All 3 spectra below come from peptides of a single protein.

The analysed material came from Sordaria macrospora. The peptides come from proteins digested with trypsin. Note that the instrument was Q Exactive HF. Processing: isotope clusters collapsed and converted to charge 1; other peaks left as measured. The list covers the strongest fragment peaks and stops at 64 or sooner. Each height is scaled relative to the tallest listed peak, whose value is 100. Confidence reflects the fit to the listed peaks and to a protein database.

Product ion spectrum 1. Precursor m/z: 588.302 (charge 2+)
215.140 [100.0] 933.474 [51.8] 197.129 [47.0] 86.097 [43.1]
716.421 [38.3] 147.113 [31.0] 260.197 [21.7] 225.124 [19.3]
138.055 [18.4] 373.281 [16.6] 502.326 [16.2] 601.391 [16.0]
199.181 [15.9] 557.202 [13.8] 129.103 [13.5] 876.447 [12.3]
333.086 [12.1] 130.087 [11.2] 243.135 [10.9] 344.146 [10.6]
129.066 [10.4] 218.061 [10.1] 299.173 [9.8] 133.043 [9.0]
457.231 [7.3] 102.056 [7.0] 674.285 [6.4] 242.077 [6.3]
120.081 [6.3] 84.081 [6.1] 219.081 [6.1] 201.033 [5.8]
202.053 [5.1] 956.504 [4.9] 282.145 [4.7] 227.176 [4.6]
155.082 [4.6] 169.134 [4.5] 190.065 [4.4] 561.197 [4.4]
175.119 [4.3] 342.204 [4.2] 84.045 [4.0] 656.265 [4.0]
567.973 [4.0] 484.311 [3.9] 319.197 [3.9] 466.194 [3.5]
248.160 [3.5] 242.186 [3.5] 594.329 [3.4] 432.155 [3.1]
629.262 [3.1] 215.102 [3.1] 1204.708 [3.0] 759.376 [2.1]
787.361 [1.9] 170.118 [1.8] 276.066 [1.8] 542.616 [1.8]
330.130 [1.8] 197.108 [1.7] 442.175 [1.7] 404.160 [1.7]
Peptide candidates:
1. EIGC(cam)DVELLK, probability 99%
Explained peaks: imm(E-H2O) = 84.05; imm(K-NH3) = 84.08; imm(L/I) = 86.10; a1 = 102.06; y1-H2O = 129.10; y1-NH3 = 130.09; imm(C(cam)) = 133.04; y1 = 147.11; int GC(cam)-CO = 190.07; int LL-CO = 199.18; int DV = 215.10; a2 = 215.14; int GC(cam) = 218.06; b2-H2O = 225.12; int LL = 227.18; y2-H2O = 242.19; b2 = 243.14; y2 = 260.20; int C(cam)D = 276.07; b3-H2O = 282.15; int GC(cam)D = 333.09; int VEL = 342.20; int DVE = 344.15; y3 = 373.28; int GC(cam)DV = 432.16; b4-H2O = 442.18; int DVEL = 457.23; y4-H2O = 484.31; y4 = 502.33; b5-H2O = 557.20; y5 = 601.39; b6 = 674.29; y6 = 716.42; y7 = 876.45; y8 = 933.47

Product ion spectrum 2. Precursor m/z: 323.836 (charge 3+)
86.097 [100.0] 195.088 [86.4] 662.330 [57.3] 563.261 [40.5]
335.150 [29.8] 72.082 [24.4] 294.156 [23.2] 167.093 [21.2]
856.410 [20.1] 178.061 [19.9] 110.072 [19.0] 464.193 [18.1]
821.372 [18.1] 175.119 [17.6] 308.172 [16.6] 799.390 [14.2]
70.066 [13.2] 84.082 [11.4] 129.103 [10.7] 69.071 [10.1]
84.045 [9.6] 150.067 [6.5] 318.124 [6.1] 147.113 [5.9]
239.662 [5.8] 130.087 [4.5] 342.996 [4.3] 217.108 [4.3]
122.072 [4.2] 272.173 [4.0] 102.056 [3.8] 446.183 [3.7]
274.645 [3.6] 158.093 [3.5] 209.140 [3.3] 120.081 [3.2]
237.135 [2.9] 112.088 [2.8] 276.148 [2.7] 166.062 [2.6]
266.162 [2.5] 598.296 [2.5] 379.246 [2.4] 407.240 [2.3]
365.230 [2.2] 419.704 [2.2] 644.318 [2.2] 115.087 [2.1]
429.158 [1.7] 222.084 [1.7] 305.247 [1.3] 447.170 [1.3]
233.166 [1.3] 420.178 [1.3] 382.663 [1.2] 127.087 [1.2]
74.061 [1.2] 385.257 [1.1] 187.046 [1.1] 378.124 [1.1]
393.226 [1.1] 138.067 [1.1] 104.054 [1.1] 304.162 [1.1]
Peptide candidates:
1. IGHVVEC(cam)R, probability 99%
Explained peaks: imm(V) = 72.08; imm(E-H2O) = 84.05; imm(L/I) = 86.10; imm(E) = 102.06; imm(H) = 110.07; imm(R-NH3) = 112.09; y1-NH3 = 158.09; int GH-CO = 167.09; y1 = 175.12; int GH = 195.09; int HV-CO = 209.14; int HV = 237.14; int GHV = 294.16; b3 = 308.17; y2-NH3 = 318.12; y2 = 335.15; a4 = 379.25; int GHVV = 393.23; b4 = 407.24; y7-H2O^2 = 419.70; y3-H2O = 446.18; y3-NH3 = 447.17; y3 = 464.19; y4 = 563.26; y5-H2O = 644.32; y5 = 662.33; y6 = 799.39; y7 = 856.41

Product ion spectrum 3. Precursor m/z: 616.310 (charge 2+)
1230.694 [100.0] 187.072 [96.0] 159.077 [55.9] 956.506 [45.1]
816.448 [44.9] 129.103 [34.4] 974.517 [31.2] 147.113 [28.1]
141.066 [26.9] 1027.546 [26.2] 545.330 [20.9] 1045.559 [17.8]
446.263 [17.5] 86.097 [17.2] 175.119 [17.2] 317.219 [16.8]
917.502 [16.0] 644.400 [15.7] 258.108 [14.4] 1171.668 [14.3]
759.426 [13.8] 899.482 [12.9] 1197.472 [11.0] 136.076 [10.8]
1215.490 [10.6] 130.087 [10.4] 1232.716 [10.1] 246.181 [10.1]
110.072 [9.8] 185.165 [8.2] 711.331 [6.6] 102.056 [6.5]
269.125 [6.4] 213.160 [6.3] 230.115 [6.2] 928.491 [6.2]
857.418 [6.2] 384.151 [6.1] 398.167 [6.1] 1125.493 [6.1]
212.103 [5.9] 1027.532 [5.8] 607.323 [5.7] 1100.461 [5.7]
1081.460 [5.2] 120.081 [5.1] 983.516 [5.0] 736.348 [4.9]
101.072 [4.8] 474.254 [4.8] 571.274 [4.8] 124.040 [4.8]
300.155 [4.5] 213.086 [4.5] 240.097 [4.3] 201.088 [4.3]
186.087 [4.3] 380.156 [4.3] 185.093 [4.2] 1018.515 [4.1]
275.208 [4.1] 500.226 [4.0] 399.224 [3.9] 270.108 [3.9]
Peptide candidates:
1. GEAGTGDVVEAVK, probability 99%
Explained peaks: imm(E) = 102.06; y1-H2O = 129.10; y1-NH3 = 130.09; y1 = 147.11; a2 = 159.08; b2 = 187.07; int EA = 201.09; a3 = 230.12; b3-H2O = 240.10; y2 = 246.18; b3 = 258.11; int VEA = 300.16; y3 = 317.22; b5-H2O = 398.17; int VVEA = 399.22; y4 = 446.26; y5 = 545.33; y6 = 644.40; y7 = 759.43; y8 = 816.45; y9-H2O = 899.48; y9 = 917.50; y10-H2O = 956.51; y10 = 974.52; y11-H2O = 1027.55; y11 = 1045.56

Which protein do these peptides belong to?
pyridoxal 5'-phosphate synthase (glutamine hydrolyzing) (SMACR_04671, A0A8S8ZUG5).

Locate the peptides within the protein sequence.
IGHVVECR (87-94), GEAGTGDVVEAVK (153-165), EIGCDVELLK (195-204).

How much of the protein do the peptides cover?
Together they cover 31 out of 305 residues (10%).